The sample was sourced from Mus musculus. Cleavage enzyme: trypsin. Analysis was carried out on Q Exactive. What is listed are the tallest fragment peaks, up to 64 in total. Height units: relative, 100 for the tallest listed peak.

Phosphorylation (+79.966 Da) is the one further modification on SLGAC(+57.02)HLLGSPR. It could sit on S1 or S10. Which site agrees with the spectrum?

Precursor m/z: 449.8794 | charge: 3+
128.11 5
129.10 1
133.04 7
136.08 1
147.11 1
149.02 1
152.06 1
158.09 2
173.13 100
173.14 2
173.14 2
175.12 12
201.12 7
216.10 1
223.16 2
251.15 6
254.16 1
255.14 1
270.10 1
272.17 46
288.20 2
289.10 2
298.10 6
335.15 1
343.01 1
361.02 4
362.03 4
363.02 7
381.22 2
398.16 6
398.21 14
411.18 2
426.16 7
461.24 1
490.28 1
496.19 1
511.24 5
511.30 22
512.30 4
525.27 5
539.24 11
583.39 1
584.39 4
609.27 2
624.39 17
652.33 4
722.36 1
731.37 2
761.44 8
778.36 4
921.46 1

SLGAC(+57.02)HLLGS(+79.97)PR, with S10 as the site. For b2+ at 201.12, y5+ at 609.27 and y6+ at 722.36, S10 gives a match and placement on S1 gives none.

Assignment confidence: very strong
Peak annotations:
175.12,y1+
272.17,y2+
496.19,y4+
609.27,y5+
722.36,y6+
201.12,b2+
158.09,y1-NH3+
254.16,y2-H2O+
255.14,y2-NH3+
398.21,y4-H3PO4+
511.30,y5-H3PO4+
624.39,y6-H3PO4+
761.44,y7-H3PO4+
381.22,y7-H3PO4++
461.24,y8-H3PO4++
525.27,y10-H3PO4++
173.13,a2+
223.16,int HL-CO
251.15,int HL
270.10,int C(+57.02)H-CO
289.10,int GAC(+57.02)
298.10,int C(+57.02)H
411.18,int C(+57.02)HL
426.16,int GAC(+57.02)H
133.04,immonium C(cam)